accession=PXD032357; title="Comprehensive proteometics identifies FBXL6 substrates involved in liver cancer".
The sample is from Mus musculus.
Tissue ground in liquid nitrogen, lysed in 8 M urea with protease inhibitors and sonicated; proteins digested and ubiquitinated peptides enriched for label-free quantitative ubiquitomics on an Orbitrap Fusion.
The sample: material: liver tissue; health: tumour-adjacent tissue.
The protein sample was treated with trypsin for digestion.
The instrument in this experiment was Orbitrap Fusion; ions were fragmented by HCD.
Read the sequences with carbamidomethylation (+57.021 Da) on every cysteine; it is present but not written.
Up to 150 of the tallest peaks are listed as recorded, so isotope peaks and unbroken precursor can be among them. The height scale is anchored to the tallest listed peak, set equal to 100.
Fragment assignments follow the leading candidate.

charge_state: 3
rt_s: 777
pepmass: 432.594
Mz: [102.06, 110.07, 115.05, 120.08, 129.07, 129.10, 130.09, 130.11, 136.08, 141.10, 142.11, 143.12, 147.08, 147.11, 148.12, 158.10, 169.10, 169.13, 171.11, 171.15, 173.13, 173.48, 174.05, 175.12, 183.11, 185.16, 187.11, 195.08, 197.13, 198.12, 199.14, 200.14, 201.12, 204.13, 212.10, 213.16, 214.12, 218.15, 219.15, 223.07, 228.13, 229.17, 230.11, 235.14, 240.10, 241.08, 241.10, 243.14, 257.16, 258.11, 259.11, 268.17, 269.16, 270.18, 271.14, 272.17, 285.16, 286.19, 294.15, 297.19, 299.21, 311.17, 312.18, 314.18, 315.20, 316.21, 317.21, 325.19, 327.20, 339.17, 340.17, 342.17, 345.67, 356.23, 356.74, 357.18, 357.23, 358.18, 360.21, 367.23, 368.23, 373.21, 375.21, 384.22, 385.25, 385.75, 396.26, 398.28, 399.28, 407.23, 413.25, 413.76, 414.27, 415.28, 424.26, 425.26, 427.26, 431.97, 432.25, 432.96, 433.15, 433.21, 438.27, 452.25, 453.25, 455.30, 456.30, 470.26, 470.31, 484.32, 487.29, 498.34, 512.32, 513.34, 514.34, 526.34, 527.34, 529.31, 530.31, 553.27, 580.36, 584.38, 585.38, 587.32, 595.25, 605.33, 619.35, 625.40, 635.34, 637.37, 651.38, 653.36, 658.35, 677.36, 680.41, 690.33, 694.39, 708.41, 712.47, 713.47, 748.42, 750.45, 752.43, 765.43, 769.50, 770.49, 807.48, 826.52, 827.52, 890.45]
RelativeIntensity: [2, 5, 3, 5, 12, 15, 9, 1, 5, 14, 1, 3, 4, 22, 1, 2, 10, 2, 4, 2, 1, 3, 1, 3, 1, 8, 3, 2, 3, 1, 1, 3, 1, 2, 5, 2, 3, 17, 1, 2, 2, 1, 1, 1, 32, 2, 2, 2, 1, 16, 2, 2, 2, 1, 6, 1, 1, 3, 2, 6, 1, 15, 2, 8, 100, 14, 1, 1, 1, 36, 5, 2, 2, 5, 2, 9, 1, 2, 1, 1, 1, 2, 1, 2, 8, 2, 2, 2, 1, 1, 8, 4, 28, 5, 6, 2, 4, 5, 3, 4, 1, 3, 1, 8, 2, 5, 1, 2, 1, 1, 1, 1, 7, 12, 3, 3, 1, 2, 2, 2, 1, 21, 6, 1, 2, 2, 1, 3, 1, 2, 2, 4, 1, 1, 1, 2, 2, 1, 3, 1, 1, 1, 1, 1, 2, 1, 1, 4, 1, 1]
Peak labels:
| m/z | ion |
|---|---|
| 147.11 | y1+ |
| 218.15 | y2+ |
| 315.20 | y3+ |
| 158.10 | y3++ |
| 414.27 | y4+ |
| 513.34 | y5+ |
| 584.38 | y6+ |
| 826.52 | y7+ |
| 413.76 | y7++ |
| 258.11 | b2+ |
| 357.18 | b3+ |
| 470.26 | b4+ |
| 129.10 | y1-H2O+ |
| 130.09 | y1-NH3+ |
| 200.14 | y2-H2O+ |
| 201.12 | y2-NH3+ |
| 297.19 | y3-H2O+ |
| 240.10 | b2-H2O+ |
| 241.08 | b2-NH3+ |
| 339.17 | b3-H2O+ |
| 452.25 | b4-H2O+ |
| 102.06 | a1+ |
| 230.11 | a2+ |
| 141.10 | internal PA-CO |
| 143.12 | internal AV-CO |
| 169.10 | internal PA |
| 169.13 | internal VP-CO |
| 171.11 | internal AV |
| 171.15 | internal VV-CO |
| 185.16 | internal VI-CO |
| 197.13 | internal VP |
| 199.14 | internal VV |
| 213.16 | internal VI |
| 228.13 | internal QV |
| 268.17 | internal VPA |
| 270.18 | internal AVV |
| 286.19 | internal K[+114.0429]A-CO |
| 314.18 | internal K[+114.0429]A |
| 356.23 | internal IK[+114.0429] |
| 367.23 | internal AVVP |
| 413.25 | internal K[+114.0429]AV |
| 455.30 | internal VIK[+114.0429] |
| 512.32 | internal K[+114.0429]AVV |
| 526.34 | internal VIK[+114.0429]A |
| 130.11 | y1-H2O+ isotope |
| 142.11 | internal PA-CO isotope |
| 148.12 | y1+ isotope |
| 219.15 | y2+ isotope |
| 241.10 | b2-H2O+ isotope |
| 259.11 | b2+ isotope |
| 316.21 | y3+ isotope |
| 317.21 | y3+ 2nd isotope |
| 340.17 | b3-H2O+ isotope |
| 357.23 | internal IK[+114.0429] isotope |
| 358.18 | b3+ isotope |
| 415.28 | y4+ isotope |
| 453.25 | b4-H2O+ isotope |
| 456.30 | internal VIK[+114.0429] isotope |
| 514.34 | y5+ isotope |
| 527.34 | internal VIK[+114.0429]A isotope |
| 585.38 | y6+ isotope |
| 827.52 | y7+ isotope |
Candidate: EQVIK[+114.0429]AVVPAK (firm, 99%)
Molecular formula: C58H102N16O17
Intensity explained: 71%
Organism: Mus musculus
Precursor neutral mass: 1294.760 Da
Order not shown by the fragments: E1-Q2